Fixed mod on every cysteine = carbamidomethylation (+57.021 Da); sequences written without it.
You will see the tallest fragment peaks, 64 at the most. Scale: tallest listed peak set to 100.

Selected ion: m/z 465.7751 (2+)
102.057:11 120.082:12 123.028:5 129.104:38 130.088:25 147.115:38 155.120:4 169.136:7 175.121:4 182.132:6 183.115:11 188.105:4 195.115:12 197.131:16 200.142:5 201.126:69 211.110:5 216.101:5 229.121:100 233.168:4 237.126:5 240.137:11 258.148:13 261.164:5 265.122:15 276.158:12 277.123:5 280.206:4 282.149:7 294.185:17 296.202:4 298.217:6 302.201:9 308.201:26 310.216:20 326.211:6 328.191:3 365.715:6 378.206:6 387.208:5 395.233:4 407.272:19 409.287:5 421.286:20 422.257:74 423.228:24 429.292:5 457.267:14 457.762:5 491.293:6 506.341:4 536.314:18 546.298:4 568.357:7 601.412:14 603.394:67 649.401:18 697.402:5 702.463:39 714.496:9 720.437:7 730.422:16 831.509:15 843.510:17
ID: N[-17.0265]IALLFEK - 0.75 / none of these - 0.25
Precursor neutral mass: 929.536 Da
Fragment ions: 129.104: y1-H2O, 147.115: y1, 130.088: y1-NH3, 423.228: y3, 649.401: y5, 536.314: y4, 265.122: b3-NH3, 258.148: y2-H2O, 120.082: imm F, 276.158: y2, 102.057: imm E, 183.115: a2, 720.437: y6, 282.149: b3, 491.293: b5-NH3, 298.217: internal IAL, 378.206: b4-NH3, 211.110: b2, 395.233: b4

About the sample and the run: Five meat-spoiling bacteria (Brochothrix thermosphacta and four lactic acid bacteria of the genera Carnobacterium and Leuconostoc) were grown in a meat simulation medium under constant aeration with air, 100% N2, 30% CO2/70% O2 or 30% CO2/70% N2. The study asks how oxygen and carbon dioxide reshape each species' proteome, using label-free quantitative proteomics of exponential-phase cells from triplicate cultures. Experimental condition: material: bacterial cells; medium: meat simulation medium; time: exponential growth phase. Proteins were subjected to digestion with trypsin. MS2 spectra: HCD, acquired on Q Exactive HF-X.